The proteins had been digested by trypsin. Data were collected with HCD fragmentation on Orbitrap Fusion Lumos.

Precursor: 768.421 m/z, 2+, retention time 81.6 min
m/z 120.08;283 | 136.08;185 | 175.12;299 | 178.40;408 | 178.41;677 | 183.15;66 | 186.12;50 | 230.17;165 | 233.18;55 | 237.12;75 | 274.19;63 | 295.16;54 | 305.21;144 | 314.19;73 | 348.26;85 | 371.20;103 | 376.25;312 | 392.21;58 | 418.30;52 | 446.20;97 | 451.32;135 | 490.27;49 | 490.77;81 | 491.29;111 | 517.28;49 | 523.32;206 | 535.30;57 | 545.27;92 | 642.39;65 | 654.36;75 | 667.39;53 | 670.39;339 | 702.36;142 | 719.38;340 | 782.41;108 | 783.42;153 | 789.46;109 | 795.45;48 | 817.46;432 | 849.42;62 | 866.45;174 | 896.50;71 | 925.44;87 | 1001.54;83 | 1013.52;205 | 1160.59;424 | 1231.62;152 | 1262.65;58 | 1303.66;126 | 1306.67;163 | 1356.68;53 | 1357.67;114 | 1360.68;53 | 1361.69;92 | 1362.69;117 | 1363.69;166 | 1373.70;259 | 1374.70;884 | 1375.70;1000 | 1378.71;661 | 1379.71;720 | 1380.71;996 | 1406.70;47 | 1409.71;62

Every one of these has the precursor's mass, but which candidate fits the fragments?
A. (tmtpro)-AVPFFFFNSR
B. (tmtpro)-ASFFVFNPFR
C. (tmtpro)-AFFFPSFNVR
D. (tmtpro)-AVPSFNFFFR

C
Ion types: b and y; matched: 3 for A, 3 for B, 13 for C and 3 for D.

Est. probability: 0.99
Annotation: 120.08 (imm(F)) | 175.12 (y1) | 274.19 (y2) | 305.21 (intact tag) | 348.26 (a1) | 371.20 (y3-NH3) | 376.25 (b1) | 446.20 (int(PSFN)) | 523.32 (b2) | 535.30 (y4) | 545.27 (int(PSFNV)) | 642.39 (a3) | 670.39 (b3) | 702.36 (y6-NH3) | 719.38 (y6) | 789.46 (a4) | 817.46 (b4) | 849.42 (y7-NH3) | 866.45 (y7) | 896.50 (b5-H2O) | 1001.54 (b6) | 1013.52 (y8) | 1160.59 (y9) | 1262.65 (b8)